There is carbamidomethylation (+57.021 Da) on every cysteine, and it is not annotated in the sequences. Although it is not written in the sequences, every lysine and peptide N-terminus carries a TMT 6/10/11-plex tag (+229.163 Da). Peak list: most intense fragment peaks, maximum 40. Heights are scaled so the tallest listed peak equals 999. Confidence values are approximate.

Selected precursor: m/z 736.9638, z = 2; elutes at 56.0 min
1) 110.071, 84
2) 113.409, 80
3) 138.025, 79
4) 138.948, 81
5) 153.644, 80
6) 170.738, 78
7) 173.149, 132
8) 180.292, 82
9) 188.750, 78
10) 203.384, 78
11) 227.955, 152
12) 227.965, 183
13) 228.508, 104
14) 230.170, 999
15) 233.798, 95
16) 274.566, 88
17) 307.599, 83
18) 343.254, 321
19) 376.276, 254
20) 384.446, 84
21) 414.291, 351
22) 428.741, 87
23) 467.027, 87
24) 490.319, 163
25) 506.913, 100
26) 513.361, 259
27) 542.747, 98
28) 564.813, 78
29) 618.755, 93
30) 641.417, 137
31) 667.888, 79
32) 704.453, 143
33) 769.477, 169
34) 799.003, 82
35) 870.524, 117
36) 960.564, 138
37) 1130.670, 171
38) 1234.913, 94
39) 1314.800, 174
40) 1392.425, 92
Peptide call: IAVQQTLNK
Posterior probability: 0.99
Elemental formula: C60[13C]8H119N15[15N]2O18 | Bonds covered: 8 of 8 | Residues the ladder does not order: none
Identified fragments:
- 230.170: tag ion
- 343.254: b1
- 376.276: y1
- 414.291: b2
- 490.319: y2
- 513.361: b3
- 641.417: b4
- 704.453: y4
- 769.477: b5
- 870.524: b6
- 960.564: y6
- 1130.670: y8

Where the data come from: The sample was sourced from Drosophila melanogaster. Experimental condition: material: embryos; time: 18-24 h after egg laying; extract: anti-HA immunoprecipitation; mixed conditions: BRWD3-HA IP and Oregon-R control IP, 3 replicates each. Proteolysis was carried out with trypsin. Fragment spectra were generated by HCD and measured on Orbitrap Fusion.